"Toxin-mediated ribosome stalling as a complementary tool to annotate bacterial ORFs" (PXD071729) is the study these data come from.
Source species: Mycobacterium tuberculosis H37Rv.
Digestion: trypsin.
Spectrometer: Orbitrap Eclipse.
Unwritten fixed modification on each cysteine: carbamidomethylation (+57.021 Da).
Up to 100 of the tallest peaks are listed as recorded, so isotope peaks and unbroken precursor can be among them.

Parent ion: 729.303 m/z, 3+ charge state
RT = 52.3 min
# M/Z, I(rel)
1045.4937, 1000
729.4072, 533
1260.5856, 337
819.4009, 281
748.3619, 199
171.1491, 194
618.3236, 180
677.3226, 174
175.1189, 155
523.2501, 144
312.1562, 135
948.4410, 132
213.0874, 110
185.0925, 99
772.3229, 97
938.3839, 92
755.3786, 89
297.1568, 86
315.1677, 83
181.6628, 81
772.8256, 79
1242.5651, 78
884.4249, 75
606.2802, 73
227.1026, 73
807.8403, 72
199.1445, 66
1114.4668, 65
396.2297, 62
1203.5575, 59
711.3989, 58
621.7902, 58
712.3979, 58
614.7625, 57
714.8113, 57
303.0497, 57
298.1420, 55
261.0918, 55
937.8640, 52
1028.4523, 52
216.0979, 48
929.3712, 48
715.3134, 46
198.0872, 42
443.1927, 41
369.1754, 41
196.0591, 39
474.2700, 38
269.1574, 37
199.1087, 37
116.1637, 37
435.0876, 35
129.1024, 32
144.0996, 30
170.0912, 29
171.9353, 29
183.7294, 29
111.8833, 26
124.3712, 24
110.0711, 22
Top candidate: DPVMEADAENDDEHGSALDR, 99%
Mods: none
Calculated mass: 2184.8866 Da
Intensity explained: 26%
Cleavages seen: 13 of 19
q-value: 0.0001
Protein: Possible lipoprotein peptidase LpqM (lpqM, P96265)
Measured neutral mass: 2184.887 Da
Labelled peaks: y6 (618.3236), y1 (175.1189), b3 (312.1562), b2 (213.0874), a2 (185.0925), y14 2+ (772.3229), y7 (755.3786), y14 2+ isotope (772.8256), y8 (884.4249), y15 2+ (807.8403), y10 (1114.4668), y11 2+ (614.7625), y13 2+ (714.8113), y17 2+ (937.8640), GSA internal (216.0979), y17-NH3 2+ (929.3712), y13 2+ isotope (715.3134), GSA-H2O internal (198.0872), b4 (443.1927), y4 (474.2700), immonium H (110.0711)